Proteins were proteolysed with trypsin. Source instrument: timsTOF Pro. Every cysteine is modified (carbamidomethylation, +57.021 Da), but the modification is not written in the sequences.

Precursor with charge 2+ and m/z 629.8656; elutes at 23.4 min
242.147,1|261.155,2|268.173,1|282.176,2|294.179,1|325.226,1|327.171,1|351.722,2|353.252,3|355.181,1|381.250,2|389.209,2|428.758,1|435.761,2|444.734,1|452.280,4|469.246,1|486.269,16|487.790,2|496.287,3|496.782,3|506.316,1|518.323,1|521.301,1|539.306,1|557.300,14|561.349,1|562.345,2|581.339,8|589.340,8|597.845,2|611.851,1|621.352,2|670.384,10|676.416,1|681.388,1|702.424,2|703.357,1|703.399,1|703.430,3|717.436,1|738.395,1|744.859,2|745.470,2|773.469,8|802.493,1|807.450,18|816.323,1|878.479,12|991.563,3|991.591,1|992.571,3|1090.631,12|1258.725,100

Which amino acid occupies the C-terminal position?
Lysine, written K.

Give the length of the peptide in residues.
The peptide has 13 residues.

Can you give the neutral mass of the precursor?
A neutral mass of 1257.717 Da follows from (m/z − 1.00728) × 2.

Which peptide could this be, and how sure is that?
PAVLAHIAPQGGK
Estimated confidence: very high

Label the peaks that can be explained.
y_3 261.155; b_7^2 351.722; a_4 353.252; b_4 381.250; y_4 389.209; b_9^2 435.761; b_5 452.280; y_5-NH3 469.246; y_5 486.269; y_10^2 496.287; y_6 557.300; a_6 561.349; y_12^2 581.339; b_6 589.340; precursor-NH3^2 621.352; y_7 670.384; b_7 702.424; a_8 745.470; b_8 773.469; y_8 807.450; y_9 878.479; y_10 991.563; y_10 13C 992.571; y_11 1090.631; precursor 1258.725

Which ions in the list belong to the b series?
b4, b5, b6, b7, b8 and b9.

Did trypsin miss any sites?
The peptide contains none.

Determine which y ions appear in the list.
y3, y4, y5, y6, y7, y8, y9, y10, y11 and y12.